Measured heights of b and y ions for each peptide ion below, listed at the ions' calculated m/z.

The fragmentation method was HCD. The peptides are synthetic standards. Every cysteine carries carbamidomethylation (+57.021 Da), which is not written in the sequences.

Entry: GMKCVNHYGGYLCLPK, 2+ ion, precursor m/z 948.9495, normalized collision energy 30
1653.7334;45.2 (b14)
1321.6357;9.5 (y11)
1267.5347;8.3 (b11)
1207.5929;20.3 (y10)
1070.5339;31.2 (y9)
990.4284;12.0 (b8)
907.4706;26.3 (y8)
827.3704;46.2 (b14^2+)
827.3651;46.2 (b7)
790.8710;12.5 (y13^2+)
770.8283;33.8 (b13^2+)
576.2632;6.6 (b5)
477.1948;12.5 (b4)
357.2496;19.8 (y3)
244.1656;100.0 (y2)
147.1128;7.5 (y1)

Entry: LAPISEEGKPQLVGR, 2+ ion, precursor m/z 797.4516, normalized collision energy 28
1409.7747;2.7 (y13)
1362.7627;1.8 (b13)
1312.7219;3.1 (y12)
1199.6378;17.5 (y11)
1112.6058;6.2 (y10)
983.5632;7.1 (y9)
925.4989;2.1 (b9)
854.5207;11.3 (y8)
740.9095;9.4 (y14^2+)
740.3825;0.9 (b7)
705.3910;100.0 (y13^2+)
669.4042;22.6 (y6)
656.8646;1.2 (y12^2+)
611.3399;0.7 (b6)
600.3226;10.6 (y11^2+)
556.8066;0.7 (y10^2+)
395.2653;0.7 (b4)
331.2088;2.2 (y3)
282.1812;5.4 (b3)
232.1404;8.4 (y2)
185.1284;1.1 (b2)
175.1190;1.2 (y1)

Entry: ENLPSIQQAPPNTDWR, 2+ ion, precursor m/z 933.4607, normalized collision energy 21
1509.7445;3.8 (y13)
1505.7230;1.4 (b14)
1412.6917;1.1 (y12)
1390.6962;0.4 (b13)
1325.6597;1.5 (y11)
1289.6484;0.9 (b12)
1212.5756;13.1 (y10)
1084.5171;7.4 (y9)
1078.5527;1.4 (b10)
981.5000;42.3 (b9)
956.4584;16.3 (y8)
910.4629;6.4 (b8)
885.4213;100.0 (y7)
811.9179;11.4 (y14^2+)
788.3686;3.7 (y6)
782.4043;4.2 (b7)
755.3759;57.0 (y13^2+)
654.3457;5.5 (b6)
606.7914;0.3 (y10^2+)
577.2729;2.7 (y4)
541.2617;0.8 (b5)
476.2252;1.9 (y3)
361.1983;6.2 (y2)
357.1768;4.3 (b3)
244.0928;3.1 (b2)
175.1190;1.9 (y1)

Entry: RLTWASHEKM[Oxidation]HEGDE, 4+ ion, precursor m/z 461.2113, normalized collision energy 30
852.4475;1.4 (b7)
736.2990;2.3 (y12^2+)
715.3886;7.9 (b6)
643.2593;13.7 (y11^2+)
628.3566;7.9 (b5)
607.7408;12.6 (y10^2+)
586.2103;2.4 (y5)
565.5950;100.0 (b14^3+)
564.2247;5.2 (y9^2+)
557.3195;15.2 (b4)
555.2961;1.8 (b9^2+)
527.2527;11.9 (b13^3+)
508.2455;4.4 (b12^3+)
465.2313;5.3 (b11^3+)
426.7274;5.0 (b7^2+)
371.2401;34.6 (b3)
279.1634;5.6 (b4^2+)
270.1924;22.3 (b2)
263.0874;2.8 (y2)
186.1237;2.0 (b3^2+)
148.0604;35.3 (y1)

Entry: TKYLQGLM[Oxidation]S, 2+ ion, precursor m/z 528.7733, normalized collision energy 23
955.4918;2.0 (y8)
951.4968;6.6 (b8)
827.3968;33.3 (y7)
804.4614;63.9 (b7)
691.3774;7.9 (b6)
664.3334;7.6 (y6)
634.3559;44.0 (b5)
551.2494;39.8 (y5)
506.2973;36.2 (b4)
478.2495;0.5 (y8^2+)
476.2520;34.2 (b8^2+)
423.1908;39.7 (y4)
402.7343;15.7 (b7^2+)
393.2133;12.7 (b3)
366.1693;7.2 (y3)
346.1923;0.6 (b6^2+)
253.0853;100.0 (y2)
230.1499;48.0 (b2)
106.0499;0.7 (y1)

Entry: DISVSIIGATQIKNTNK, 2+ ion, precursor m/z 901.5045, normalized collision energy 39
1387.7904;18.3 (y13)
1187.6743;28.6 (y11)
1074.5902;52.0 (y10)
1017.5687;10.6 (y9)
946.5316;14.9 (y8)
828.4518;19.5 (b16^2+)
717.4254;23.3 (y6)
604.3413;43.3 (y5)
502.2508;19.3 (b5)
476.2463;28.8 (y4)
415.2187;10.9 (b4)
316.1503;63.8 (b3)
261.1557;13.2 (y2)
229.1183;100.0 (b2)
147.1128;30.9 (y1)